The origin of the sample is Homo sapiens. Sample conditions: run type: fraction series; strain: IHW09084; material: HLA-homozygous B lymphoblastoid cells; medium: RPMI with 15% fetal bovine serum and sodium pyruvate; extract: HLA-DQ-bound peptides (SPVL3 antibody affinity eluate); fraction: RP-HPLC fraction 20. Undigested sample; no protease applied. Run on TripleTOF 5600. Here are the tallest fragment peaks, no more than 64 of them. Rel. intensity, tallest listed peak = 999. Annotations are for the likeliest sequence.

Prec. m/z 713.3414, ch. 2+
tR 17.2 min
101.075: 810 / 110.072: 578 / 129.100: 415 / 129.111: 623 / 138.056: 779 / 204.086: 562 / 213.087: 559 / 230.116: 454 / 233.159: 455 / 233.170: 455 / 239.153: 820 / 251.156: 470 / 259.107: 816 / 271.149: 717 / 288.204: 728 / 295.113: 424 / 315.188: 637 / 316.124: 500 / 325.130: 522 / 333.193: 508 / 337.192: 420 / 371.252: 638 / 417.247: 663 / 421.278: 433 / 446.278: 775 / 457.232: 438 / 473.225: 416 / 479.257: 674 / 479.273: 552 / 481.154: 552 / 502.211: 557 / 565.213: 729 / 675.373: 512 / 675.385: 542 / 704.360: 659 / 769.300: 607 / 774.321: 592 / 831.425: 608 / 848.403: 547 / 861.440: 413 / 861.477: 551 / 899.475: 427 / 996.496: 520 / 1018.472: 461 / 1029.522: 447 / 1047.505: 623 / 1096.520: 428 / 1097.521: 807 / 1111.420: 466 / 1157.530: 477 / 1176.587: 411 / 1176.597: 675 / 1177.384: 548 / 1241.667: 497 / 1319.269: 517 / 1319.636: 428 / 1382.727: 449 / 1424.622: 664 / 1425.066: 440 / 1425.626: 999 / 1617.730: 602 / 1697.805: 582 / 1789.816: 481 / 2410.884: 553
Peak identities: 446.28 (b4), 565.21 (y6), 675.39 (b6), 333.19 (b3), 1029.52 (b9-H2O)
Rank 1: GKFITQWGEESSG (90%)
Formula: C63H92N16O22 | Calculated mass: 1424.6572 Da | Precursor error: +7.7 ppm | Intensity explained: 8% | Backbone bonds with an ion: 4 of 12 | From protein: Peptidyl-glycine alpha-amidating monooxygenase (PAM, P19021) | Residues: 663-675 | Protein's organism: Homo sapiens | Observed mass: 1424.668 Da